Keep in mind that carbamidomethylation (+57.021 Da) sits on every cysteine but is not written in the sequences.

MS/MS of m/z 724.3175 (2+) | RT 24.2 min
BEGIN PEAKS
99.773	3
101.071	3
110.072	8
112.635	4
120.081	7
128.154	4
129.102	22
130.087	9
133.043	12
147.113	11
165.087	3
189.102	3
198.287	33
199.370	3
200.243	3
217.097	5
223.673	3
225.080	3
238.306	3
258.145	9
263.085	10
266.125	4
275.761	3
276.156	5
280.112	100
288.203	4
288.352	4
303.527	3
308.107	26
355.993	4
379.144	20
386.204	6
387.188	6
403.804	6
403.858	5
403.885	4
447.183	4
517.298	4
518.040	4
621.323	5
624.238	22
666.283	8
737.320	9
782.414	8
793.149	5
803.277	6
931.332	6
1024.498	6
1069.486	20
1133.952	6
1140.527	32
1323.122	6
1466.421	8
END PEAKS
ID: CFAGDDHQIQEK (confidence 99%)
Modifications: only the fixed ones; Error: +0.5 ppm; Explained intensity: 62%; Bond coverage: 7 of 11; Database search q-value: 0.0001; Source protein: F-actin-capping protein subunit alpha (G4LVU9); Residues the ladder does not order: C1-F2, G4-D6, I9-Q10
Peak identities:
  280.112 a2
  1140.527 y10
  308.107 b2
  129.102 y1-H2O
  379.144 b3
  1069.486 y9
  133.043 a1
  147.113 y1
  130.087 y1-NH3
  258.145 y2-H2O
  782.414 y6
  110.072 immonium H
  120.081 immonium F
  931.332 b8
  803.277 b7
  386.204 y3-H2O
  387.188 y3-NH3
  276.156 y2
  517.298 y4
  266.125 internal HQ
  101.071 immonium Q

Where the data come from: This one is from Schistosoma mansoni. Sample conditions: material: esophageal fragment; time: adult, 45 days after mouse infection. The peptides come from proteins digested with trypsin.